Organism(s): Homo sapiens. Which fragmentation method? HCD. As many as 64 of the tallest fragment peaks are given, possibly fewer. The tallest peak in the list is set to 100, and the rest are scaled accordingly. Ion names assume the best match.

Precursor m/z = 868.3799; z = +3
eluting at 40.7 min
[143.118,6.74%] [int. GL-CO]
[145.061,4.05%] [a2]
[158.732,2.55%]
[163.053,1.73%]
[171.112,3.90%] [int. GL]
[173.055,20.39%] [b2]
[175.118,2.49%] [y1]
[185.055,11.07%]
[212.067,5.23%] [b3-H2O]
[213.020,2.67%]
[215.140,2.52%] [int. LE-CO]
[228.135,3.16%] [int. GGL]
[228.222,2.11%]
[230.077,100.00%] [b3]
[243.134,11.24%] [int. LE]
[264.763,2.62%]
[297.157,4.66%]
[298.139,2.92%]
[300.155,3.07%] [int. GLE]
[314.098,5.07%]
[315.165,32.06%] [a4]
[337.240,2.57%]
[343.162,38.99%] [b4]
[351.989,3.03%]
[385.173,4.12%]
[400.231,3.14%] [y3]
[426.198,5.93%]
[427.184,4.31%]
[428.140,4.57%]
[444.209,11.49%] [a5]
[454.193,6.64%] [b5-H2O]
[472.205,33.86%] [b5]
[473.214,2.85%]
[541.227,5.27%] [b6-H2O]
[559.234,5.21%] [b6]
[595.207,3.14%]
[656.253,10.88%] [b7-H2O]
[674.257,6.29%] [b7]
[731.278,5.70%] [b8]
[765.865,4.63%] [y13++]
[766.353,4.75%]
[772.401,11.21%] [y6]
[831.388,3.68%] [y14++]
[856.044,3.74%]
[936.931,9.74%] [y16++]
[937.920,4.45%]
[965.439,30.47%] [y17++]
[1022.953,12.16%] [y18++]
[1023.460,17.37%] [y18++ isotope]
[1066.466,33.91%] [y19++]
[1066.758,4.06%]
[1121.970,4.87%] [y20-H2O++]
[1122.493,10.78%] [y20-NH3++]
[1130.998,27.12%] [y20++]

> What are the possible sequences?
DGGLESDGPNMTENGLEDESRPQR [secure]